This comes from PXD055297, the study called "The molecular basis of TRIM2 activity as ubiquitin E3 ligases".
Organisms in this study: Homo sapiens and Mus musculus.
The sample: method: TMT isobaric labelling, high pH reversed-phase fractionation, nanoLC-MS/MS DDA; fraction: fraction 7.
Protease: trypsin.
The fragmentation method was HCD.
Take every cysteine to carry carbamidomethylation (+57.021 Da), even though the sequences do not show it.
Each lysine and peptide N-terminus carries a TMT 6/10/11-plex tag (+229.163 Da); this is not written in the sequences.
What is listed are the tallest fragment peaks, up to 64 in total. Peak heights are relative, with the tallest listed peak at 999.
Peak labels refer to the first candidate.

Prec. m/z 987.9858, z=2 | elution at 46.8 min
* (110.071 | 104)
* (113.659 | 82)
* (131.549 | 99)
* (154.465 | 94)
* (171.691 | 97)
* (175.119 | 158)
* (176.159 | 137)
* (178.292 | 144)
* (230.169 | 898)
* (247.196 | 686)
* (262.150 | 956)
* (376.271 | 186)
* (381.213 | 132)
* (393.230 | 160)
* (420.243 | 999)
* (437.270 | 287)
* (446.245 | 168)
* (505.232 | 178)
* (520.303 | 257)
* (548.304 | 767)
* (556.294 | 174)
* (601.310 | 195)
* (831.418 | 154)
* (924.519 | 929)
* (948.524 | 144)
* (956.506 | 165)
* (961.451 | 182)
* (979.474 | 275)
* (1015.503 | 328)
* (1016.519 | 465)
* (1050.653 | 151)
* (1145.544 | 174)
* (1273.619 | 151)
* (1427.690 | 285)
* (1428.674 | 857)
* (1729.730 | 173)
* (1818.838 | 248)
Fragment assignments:
mz,ion
175.119,y1
230.169,tag ion
262.150,y2
420.243,b1
505.232,y4
520.303,a2
548.304,b2
831.418,b5
979.474,precursor-NH3^2
1015.503,y10
1273.619,y12
1427.690,y14
First choice: W[Trp->Kynurenin]QPGEEPAGSVVQDSR
Probability: 90%
PTMs: oxidation to kynurenine on W1 | Calculated monoisotopic mass: 1973.9646 Da | Mass error: -3.8 ppm | Share of listed intensity explained: 46%